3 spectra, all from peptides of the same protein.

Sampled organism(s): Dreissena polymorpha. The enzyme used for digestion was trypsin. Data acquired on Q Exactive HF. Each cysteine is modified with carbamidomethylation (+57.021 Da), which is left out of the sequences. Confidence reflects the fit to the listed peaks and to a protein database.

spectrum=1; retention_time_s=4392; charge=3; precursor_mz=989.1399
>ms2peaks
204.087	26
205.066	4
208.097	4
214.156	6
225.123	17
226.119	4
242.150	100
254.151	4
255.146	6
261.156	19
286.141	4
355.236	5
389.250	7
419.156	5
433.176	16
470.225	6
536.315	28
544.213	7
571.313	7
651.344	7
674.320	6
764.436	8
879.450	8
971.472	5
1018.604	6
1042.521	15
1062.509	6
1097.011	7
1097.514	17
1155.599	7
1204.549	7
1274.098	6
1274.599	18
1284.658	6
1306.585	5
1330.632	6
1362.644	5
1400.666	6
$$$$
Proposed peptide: IQIGM[Oxidation]DVAASEFCKDELYDLDFKNK [very high]
Ion assignments: y2 (261.16), y3 (389.25), y4 (536.32), y5 (651.34), y6 (764.44), y7 (879.45), y8 (1042.52), y9 (1155.60), y10 (1284.66), y18^2 (1097.01), y23^2 (1362.64), b2 (242.15), b3 (355.24), b6 (674.32), y23-64^2 (1330.63), b2-17 (225.12), a2 (214.16), int(GM[Oxidation]) (205.07), int(DVA) (286.14), int(GM[Oxidation]DV) (419.16), int(IGM[Oxidation]D) (433.18), y18^2 13C (1097.51)

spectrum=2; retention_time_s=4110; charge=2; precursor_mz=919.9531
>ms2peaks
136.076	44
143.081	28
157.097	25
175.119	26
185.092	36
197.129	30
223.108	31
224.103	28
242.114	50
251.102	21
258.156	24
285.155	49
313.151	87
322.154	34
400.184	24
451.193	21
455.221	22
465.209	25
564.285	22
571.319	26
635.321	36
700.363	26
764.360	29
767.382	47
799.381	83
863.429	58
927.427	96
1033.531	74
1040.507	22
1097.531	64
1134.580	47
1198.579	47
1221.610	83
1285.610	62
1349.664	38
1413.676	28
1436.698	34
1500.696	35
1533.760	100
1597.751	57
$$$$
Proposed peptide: AAVPSGASTGIYEALEM[Oxidation]R [very high]
Ion assignments: y1 (175.12), y2 (322.15), y3 (451.19), y4 (564.29), y5 (635.32), y6 (764.36), y7 (927.43), y8 (1040.51), y9 (1097.53), y10 (1198.58), y11 (1285.61), y13 (1413.68), y14 (1500.70), y15 (1597.75), b2 (143.08), y2-64 (258.16), y5-64 (571.32), y6-64 (700.36), y7-64 (863.43), y9-64 (1033.53), y10-64 (1134.58), y11-64 (1221.61), y13-64 (1349.66), y14-64 (1436.70), y15-64 (1533.76), int(PS-28) (157.10), int(PS) (185.09), int(VP) (197.13), int(PSG-18) (224.10), int(PSG) (242.11), int(PSGA) (313.15), int(PSGAS) (400.18), Y immonium (136.08)

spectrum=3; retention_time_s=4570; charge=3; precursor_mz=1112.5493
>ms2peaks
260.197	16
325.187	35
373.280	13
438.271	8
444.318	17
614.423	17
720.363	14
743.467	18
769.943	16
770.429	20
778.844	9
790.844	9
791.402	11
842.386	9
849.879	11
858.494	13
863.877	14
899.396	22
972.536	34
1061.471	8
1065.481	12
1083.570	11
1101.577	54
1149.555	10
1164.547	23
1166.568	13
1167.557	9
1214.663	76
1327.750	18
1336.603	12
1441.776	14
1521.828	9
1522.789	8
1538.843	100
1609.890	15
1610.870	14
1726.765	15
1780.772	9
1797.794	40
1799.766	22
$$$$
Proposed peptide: KKYGQDACNVGDEGGFAPNILENDEGLALLK [very high]
Ion assignments: y2 (260.20), y3 (373.28), y4 (444.32), y6 (614.42), y7 (743.47), y8 (858.49), y9 (972.54), y10 (1101.58), y11 (1214.66), y12 (1327.75), y13 (1441.78), y14 (1538.84), y15 (1609.89), b6 (720.36), b7 (791.40), b9 (1065.48), b10 (1164.55), b12 (1336.60), b16 (1726.77), b16^2 (863.88), b17 (1797.79), b17^2 (899.40), y10-18 (1083.57), y14-17 (1521.83), b17-17 (1780.77), int(PNI) (325.19), int(PNIL) (438.27)

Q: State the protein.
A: Enolase (DPMN_159151, A0A9D4IQG2).

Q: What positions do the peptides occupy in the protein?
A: AAVPSGASTGIYEALEMR (33-50), KKYGQDACNVGDEGGFAPNILENDEGLALLK (198-228), IQIGMDVAASEFCKDELYDLDFKNK (240-264).

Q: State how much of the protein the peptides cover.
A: 17% of the protein: 74 of 436 residues.